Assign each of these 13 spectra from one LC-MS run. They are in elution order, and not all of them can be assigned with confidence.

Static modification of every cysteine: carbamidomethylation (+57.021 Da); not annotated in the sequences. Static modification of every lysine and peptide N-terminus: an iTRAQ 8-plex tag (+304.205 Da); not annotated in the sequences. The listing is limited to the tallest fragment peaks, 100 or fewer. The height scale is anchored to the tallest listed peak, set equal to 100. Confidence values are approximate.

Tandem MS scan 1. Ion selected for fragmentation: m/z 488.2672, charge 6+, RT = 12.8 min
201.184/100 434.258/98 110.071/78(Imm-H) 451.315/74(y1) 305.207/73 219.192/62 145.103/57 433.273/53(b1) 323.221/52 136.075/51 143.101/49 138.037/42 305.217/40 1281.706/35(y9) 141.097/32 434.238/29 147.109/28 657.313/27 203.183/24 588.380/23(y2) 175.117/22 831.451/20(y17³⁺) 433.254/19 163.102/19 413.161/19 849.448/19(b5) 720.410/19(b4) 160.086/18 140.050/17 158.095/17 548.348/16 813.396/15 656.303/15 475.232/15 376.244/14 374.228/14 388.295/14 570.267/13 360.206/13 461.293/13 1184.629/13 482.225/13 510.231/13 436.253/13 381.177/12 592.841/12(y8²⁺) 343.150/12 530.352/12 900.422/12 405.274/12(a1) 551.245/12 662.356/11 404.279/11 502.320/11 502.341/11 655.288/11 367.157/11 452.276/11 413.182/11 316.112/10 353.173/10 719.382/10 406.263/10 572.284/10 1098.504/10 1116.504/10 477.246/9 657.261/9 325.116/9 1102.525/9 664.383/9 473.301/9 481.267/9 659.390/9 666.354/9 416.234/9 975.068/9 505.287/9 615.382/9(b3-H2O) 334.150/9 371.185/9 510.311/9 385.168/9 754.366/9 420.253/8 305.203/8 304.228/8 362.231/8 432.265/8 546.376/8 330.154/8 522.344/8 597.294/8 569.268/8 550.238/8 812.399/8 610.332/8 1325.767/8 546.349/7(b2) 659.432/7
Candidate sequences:
1) QISSEMACKPPGEEIAHK (prob. 0.90)
Modified residues: only the fixed ones
Order taken from the database: M6-K9, P11-A16

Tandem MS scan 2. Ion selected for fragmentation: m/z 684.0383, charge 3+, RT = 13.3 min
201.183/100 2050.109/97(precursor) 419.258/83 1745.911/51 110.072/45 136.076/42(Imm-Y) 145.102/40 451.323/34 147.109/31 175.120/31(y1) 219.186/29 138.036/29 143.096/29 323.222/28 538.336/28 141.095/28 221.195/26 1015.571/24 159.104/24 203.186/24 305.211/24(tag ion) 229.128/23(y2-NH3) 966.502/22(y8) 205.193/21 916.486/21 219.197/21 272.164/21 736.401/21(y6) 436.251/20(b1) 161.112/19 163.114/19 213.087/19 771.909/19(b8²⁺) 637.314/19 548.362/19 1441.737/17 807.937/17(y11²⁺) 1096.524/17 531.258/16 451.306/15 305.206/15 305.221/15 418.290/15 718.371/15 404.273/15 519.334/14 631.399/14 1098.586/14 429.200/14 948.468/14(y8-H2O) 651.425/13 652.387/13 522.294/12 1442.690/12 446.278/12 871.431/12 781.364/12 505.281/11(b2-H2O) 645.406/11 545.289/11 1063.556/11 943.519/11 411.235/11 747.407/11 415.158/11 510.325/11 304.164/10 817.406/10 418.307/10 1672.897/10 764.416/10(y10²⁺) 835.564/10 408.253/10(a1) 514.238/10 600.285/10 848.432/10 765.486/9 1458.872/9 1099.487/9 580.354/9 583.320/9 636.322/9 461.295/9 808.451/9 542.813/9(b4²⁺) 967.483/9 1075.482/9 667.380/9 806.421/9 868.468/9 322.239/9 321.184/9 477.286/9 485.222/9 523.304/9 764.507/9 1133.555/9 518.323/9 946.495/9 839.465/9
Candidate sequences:
1) MSKEETVEYVAR (prob. 0.90)
Modified residues: only the fixed ones
Order taken from the database: K3-E4, E5-T6, V7-E8, Y9-A11

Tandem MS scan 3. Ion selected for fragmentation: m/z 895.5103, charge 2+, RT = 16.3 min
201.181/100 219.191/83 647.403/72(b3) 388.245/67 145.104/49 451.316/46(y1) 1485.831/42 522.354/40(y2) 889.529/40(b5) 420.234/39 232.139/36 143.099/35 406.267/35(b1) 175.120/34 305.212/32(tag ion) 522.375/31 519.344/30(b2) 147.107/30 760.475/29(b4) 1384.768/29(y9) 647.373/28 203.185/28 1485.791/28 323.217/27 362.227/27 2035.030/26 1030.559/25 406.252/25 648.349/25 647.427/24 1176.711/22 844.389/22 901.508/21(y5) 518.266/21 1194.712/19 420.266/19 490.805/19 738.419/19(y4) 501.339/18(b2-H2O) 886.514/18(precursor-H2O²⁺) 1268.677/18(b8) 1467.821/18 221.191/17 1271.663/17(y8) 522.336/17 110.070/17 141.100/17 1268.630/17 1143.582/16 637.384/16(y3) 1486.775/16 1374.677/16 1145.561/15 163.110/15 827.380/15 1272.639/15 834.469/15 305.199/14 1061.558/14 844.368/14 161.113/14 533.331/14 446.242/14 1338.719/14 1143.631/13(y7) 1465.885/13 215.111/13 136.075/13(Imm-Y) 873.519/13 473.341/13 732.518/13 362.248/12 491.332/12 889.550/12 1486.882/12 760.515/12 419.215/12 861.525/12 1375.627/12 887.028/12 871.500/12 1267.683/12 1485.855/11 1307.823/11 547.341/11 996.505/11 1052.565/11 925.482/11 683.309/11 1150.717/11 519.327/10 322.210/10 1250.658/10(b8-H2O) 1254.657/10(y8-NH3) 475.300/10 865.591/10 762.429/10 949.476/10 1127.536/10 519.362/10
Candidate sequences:
1) TIQLEYTDAK (prob. 0.99)
Modified residues: only the fixed ones
Order taken from the database: none

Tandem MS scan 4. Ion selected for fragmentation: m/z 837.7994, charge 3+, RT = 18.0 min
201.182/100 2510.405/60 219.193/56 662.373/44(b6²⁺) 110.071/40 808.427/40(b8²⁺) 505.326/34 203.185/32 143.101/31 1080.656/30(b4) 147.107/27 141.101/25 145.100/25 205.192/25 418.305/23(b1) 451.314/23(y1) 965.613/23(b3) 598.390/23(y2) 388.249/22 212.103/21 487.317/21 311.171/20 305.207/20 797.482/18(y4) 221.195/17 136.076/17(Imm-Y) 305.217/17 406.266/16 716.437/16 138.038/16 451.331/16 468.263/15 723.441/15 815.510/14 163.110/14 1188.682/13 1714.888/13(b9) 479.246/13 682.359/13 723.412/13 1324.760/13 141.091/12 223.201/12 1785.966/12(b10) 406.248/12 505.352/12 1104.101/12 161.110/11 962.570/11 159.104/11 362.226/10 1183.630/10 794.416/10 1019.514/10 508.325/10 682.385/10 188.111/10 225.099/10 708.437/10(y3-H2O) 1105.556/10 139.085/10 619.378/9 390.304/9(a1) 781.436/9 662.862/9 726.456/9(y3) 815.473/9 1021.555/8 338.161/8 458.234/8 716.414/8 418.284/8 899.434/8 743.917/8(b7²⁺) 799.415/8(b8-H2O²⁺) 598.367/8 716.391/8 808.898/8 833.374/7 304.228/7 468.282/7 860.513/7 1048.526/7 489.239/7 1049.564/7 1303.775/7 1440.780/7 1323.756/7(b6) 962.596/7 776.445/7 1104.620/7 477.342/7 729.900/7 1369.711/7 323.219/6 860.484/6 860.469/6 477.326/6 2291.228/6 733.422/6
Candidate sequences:
1) IKDDQDYEVAQFK (prob. 0.99)
Modified residues: only the fixed ones
Order taken from the database: K2-D3, Q5-D6

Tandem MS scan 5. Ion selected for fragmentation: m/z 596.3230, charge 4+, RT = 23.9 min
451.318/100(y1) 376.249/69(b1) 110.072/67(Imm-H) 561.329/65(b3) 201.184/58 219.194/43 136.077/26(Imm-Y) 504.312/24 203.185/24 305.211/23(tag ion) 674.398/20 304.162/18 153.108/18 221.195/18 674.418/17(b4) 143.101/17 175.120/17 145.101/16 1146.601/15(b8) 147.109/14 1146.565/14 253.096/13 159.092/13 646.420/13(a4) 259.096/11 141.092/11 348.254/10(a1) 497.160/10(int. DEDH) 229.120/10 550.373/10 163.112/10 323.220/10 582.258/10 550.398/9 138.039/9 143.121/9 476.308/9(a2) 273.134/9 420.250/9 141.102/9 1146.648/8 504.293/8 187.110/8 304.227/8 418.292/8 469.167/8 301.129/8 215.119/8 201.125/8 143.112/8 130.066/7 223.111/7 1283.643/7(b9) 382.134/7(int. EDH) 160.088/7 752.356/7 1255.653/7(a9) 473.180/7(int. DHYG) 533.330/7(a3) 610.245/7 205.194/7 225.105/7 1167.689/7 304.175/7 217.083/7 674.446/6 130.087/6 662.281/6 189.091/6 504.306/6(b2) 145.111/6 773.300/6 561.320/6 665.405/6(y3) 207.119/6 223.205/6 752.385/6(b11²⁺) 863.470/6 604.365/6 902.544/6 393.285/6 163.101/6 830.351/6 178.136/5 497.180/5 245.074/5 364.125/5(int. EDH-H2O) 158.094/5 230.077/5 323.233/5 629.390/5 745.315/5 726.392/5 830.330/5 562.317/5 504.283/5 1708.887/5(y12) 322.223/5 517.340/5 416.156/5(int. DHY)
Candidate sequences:
1) AQGILDEDHYGLTDVK (prob. 0.99)
Modified residues: only the fixed ones
Order taken from the database: L5-D8, Y10-G11, L12-T13, D14-V15

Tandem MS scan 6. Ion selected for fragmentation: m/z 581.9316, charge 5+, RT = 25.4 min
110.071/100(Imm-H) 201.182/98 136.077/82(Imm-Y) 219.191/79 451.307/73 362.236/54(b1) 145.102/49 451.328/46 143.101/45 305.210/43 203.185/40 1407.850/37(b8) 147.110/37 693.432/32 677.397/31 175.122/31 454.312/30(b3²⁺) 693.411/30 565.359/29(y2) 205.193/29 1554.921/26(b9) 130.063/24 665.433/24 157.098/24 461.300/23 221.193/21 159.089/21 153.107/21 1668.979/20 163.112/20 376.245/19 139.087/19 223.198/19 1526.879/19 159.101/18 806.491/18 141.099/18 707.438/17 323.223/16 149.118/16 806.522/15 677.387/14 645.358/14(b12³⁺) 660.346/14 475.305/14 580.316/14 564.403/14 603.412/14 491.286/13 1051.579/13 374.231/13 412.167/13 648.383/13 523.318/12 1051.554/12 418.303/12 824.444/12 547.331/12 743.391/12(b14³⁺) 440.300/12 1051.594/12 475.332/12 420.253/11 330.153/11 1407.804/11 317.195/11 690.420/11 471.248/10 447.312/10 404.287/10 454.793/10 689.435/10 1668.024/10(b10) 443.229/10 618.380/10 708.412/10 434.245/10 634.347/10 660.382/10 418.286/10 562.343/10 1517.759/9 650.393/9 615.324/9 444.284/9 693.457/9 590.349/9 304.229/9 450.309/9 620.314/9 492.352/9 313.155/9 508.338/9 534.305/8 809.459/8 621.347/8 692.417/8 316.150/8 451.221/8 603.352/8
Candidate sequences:
1) GIKPSTTNFLHEYMINK (prob. 0.98)
Modified residues: only the fixed ones
Order taken from the database: I2-K3, P4-N8, H11-E12, Y13-M14, N16-K17

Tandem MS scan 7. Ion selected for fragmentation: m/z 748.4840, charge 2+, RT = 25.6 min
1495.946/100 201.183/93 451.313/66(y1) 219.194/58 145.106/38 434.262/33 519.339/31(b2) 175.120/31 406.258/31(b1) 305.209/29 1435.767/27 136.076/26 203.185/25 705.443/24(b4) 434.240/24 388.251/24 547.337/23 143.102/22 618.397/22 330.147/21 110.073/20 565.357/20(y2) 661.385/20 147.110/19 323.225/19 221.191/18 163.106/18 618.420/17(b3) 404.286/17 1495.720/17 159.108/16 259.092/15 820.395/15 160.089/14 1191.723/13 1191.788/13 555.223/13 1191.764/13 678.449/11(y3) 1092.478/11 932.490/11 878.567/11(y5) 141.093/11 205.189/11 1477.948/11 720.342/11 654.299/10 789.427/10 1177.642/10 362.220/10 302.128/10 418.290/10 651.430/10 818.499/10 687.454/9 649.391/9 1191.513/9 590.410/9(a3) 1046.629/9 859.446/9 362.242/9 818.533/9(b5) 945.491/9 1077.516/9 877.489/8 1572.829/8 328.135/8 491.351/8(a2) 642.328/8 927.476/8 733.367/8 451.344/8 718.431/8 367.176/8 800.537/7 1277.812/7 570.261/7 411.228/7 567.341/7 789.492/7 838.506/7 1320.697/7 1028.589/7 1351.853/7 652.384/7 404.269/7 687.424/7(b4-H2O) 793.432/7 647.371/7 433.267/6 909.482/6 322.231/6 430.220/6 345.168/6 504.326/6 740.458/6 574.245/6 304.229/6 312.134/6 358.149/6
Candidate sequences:
1) TLVSLINK (prob. 0.99)
Modified residues: only the fixed ones
Order taken from the database: none

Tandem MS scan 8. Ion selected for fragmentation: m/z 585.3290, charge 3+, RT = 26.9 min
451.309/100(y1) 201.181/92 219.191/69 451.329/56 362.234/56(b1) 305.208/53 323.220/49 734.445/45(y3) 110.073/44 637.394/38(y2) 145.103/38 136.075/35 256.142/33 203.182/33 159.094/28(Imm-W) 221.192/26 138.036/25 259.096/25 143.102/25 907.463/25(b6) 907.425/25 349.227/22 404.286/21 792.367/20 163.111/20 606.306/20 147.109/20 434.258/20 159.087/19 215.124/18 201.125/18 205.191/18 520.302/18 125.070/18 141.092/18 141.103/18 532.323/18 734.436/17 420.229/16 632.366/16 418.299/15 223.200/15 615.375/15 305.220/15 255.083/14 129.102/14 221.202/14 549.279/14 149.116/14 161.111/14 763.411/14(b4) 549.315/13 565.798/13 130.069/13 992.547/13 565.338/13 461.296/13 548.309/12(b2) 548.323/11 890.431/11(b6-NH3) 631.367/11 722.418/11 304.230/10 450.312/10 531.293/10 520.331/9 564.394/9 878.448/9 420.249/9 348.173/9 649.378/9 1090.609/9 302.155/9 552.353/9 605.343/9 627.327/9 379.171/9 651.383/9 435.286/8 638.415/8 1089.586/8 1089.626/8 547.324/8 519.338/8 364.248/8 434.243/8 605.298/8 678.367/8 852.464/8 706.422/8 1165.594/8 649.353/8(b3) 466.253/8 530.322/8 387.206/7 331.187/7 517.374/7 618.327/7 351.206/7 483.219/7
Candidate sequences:
1) GWTNSGLPWK (prob. 0.90)
Modified residues: only the fixed ones
Order taken from the database: S5-G6

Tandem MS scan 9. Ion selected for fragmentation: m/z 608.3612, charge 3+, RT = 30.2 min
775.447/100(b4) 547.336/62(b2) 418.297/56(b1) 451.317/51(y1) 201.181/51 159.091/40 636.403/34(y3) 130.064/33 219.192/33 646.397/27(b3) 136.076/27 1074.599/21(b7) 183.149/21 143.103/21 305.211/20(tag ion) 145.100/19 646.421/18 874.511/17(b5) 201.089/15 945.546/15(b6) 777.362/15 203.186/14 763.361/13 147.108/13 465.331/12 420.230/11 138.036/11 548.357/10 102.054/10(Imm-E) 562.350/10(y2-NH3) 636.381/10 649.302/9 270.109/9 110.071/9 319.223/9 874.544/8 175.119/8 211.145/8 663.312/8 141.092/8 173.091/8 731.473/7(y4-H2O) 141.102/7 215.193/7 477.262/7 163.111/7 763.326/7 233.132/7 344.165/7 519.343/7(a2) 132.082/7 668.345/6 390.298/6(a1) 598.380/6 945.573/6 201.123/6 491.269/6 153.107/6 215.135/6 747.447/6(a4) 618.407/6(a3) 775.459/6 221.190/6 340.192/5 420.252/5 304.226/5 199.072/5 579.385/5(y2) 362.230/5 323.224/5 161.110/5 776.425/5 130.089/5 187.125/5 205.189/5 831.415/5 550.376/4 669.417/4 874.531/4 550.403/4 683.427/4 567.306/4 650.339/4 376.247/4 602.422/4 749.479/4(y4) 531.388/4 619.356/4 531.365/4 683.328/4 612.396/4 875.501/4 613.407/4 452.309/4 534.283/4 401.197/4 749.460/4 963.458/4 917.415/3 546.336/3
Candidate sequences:
1) LEVEVAELGQK (prob. 0.99)
Modified residues: only the fixed ones
Order taken from the database: none

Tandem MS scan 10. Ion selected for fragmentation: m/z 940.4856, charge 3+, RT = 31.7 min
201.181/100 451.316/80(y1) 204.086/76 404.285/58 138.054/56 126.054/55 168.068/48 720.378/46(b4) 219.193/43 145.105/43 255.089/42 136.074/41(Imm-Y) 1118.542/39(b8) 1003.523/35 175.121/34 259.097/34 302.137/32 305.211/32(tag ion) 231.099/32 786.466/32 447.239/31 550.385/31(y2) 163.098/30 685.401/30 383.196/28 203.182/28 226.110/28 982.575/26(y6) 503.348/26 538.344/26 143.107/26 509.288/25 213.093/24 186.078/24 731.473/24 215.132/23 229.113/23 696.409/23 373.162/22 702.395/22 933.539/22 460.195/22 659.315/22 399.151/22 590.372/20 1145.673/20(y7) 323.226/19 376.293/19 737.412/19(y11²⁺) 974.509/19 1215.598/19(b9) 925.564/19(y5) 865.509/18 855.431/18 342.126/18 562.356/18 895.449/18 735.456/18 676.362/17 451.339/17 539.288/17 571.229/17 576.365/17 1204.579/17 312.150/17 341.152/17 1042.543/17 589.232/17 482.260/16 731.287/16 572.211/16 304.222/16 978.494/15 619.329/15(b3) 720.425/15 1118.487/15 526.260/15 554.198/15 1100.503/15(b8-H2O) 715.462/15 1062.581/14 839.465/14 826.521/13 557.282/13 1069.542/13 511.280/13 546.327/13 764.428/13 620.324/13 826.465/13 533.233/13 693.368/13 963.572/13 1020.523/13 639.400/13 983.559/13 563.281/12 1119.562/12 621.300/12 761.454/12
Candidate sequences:
1) GQETPGEDPMVASAYGVEFVK (prob. 0.99)
Modified residues: only the fixed ones
Order taken from the database: G1-E3, P5-D8, V11-A14, V17-F19

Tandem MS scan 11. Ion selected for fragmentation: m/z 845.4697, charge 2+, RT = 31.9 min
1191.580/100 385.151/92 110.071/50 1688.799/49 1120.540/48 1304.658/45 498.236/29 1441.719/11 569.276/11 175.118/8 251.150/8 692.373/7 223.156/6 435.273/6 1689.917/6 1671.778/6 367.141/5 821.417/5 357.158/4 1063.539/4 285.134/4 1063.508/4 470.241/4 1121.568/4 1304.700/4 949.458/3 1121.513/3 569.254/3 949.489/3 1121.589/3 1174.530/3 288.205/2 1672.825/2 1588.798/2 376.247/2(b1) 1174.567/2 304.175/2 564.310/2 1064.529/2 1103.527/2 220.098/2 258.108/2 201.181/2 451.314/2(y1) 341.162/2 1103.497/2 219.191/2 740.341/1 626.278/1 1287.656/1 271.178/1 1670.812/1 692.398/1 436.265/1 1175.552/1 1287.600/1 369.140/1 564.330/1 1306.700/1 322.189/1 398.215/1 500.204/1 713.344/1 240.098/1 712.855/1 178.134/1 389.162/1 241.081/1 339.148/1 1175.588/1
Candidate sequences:
1) AVEMFIDEK (prob. 0.45)

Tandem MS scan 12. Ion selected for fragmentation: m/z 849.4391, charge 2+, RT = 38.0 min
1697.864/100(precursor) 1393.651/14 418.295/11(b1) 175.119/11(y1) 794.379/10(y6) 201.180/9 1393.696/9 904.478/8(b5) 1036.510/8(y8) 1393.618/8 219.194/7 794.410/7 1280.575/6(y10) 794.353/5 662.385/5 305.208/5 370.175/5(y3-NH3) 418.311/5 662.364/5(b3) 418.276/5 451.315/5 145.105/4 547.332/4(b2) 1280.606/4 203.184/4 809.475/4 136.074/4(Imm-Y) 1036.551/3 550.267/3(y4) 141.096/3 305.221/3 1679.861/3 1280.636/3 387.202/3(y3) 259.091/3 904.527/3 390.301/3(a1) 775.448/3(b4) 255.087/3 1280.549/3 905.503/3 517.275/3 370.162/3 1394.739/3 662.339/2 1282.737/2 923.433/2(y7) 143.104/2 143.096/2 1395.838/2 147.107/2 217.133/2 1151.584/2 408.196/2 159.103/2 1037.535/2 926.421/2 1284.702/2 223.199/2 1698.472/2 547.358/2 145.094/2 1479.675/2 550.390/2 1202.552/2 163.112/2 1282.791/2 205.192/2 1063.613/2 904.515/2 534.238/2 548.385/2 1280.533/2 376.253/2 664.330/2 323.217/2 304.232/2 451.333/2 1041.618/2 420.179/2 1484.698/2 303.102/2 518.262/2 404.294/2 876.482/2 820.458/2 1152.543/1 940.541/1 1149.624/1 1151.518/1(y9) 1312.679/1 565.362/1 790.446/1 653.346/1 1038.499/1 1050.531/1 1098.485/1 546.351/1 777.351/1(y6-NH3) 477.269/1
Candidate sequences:
1) IEDLEPFYPDR (prob. 0.99)
Modified residues: only the fixed ones
Order taken from the database: P6-F7, P9-D10

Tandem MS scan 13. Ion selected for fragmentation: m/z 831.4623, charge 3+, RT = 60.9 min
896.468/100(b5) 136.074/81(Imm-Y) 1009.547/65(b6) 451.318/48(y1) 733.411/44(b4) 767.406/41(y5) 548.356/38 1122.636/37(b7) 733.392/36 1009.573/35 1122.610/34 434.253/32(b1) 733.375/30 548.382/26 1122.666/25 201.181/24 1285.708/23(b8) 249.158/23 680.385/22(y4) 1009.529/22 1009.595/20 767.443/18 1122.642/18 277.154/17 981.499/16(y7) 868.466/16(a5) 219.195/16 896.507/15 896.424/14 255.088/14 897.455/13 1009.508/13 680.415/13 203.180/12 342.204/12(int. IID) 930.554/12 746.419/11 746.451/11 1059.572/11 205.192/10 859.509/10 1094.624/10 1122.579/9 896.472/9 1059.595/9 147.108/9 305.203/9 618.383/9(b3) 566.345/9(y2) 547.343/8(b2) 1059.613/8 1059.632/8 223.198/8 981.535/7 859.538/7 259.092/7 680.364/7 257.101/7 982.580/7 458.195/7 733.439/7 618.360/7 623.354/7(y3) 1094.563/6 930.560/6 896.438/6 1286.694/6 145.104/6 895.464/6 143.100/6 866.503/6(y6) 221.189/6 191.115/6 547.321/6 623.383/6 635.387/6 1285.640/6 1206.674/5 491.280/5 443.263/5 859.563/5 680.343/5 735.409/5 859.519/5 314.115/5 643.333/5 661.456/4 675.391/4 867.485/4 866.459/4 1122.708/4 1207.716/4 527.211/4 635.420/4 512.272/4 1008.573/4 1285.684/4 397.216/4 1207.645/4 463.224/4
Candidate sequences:
1) ELADYIIYIIDVSGGDK (prob. 0.99)
Modified residues: only the fixed ones
Order taken from the database: none

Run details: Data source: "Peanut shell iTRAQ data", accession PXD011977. Sample origin: Arachis hypogaea. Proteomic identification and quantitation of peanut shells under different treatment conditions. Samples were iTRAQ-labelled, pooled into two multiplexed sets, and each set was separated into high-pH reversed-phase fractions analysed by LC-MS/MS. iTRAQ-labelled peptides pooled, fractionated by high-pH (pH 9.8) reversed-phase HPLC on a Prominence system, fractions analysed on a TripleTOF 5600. Conditions of this sample: run type: fraction series; material: shell; extract: high-pH reversed-phase peptide fraction; itraq channels: mixed treatment conditions. Cleavage enzyme: trypsin. Tandem mass spectra were obtained on TripleTOF 5600.